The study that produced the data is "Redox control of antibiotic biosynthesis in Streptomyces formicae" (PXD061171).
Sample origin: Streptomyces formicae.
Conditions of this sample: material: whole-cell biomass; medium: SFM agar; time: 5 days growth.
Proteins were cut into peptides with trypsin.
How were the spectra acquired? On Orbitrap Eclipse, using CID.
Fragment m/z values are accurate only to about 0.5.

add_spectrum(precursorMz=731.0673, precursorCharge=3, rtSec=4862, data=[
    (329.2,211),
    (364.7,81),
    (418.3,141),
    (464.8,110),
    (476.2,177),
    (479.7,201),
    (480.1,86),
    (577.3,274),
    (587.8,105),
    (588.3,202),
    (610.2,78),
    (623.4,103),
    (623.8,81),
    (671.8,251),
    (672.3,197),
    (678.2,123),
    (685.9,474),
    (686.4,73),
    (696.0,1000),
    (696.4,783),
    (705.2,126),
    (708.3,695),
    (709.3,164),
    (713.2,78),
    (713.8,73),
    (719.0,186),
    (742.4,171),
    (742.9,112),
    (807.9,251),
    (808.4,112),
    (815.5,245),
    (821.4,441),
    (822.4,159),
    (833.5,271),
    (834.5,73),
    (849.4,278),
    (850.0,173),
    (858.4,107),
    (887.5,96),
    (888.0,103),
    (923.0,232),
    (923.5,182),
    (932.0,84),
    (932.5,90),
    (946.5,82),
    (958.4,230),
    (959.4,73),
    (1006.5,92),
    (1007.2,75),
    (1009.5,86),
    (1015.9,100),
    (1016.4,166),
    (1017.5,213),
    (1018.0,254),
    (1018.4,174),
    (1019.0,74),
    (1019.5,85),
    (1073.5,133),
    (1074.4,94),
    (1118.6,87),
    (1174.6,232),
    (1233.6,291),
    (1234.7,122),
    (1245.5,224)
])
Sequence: [TMTpro]-IAVTGSIATDHLMTFPGR, probability 0.99
Modifications: a TMTpro tag on the N-terminus | Molecular formula: C91[13C]7H160N24[15N]2O28S | Calculated mass: 2190.1792 Da | Explained intensity: 52% | Bond coverage: 11 of 17 | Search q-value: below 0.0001 | Measured neutral mass: 2190.180 Da | Residues the ladder does not order: A2-S6, P16-R18
Peaks accounted for:
mz,ion
329.2,y3+
418.3,b1+
476.2,y4+
577.3,y5+
587.8,y10++
623.4,y11++
685.9,b11++
708.3,y6+
709.3,y6+ isotope
742.4,b12++
807.9,b13++
815.5,b6-H2O+
821.4,y7+
822.4,y7+ isotope
833.5,b6+
834.5,b6+ isotope
849.4,b14-H2O++
858.4,b14++
887.5,y17++
923.0,b15-H2O++
932.5,b15++
946.5,b7+
958.4,y8+
959.4,y8+ isotope
1073.5,y9+
1074.4,y9+ isotope
1118.6,b9+
1174.6,y10+
1233.6,b10+
1234.7,b10+ isotope
1245.5,y11+